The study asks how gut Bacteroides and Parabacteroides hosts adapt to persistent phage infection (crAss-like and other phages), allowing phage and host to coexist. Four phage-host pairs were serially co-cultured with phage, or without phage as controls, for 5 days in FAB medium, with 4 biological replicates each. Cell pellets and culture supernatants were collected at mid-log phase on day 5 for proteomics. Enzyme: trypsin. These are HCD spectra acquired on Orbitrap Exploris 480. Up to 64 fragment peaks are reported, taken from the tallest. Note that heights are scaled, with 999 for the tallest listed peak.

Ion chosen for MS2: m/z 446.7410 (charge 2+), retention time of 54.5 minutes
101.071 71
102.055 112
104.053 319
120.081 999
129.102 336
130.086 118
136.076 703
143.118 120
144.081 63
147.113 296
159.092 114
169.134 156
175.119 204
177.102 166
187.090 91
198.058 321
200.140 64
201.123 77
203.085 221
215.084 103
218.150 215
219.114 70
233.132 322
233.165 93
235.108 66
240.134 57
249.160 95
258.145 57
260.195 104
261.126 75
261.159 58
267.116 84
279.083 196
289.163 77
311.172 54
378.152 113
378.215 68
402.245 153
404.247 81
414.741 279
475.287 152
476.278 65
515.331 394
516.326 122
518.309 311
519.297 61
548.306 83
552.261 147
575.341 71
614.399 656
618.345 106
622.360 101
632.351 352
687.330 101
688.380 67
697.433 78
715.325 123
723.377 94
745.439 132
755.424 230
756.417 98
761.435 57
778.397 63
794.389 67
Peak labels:
175.119  y1 +R
289.163  y2 +N
402.245  y3 +L
515.331  y4 +I
614.399  y5 +V
745.439  y6 +M
279.083  b2 +M[Oxidation]M
378.152  b3 +V
215.084  b2-CH4SO
414.741  parent-CH4SO 2+
104.053  imm M
Match: M[Oxidation]MVILNR (75%); else MM[Oxidation]VILNR (20%)
Positional isomers that this scan does not fully resolve.
Observed mass: 891.467 Da
Further peaks fit a co-eluting peptide: MRYTYFASVAK, 3+, precursor 446.23. Ions: y1 147.113, y2 218.150, y4 404.247, y5 475.287, b4 552.261, y6 622.360, b5 715.325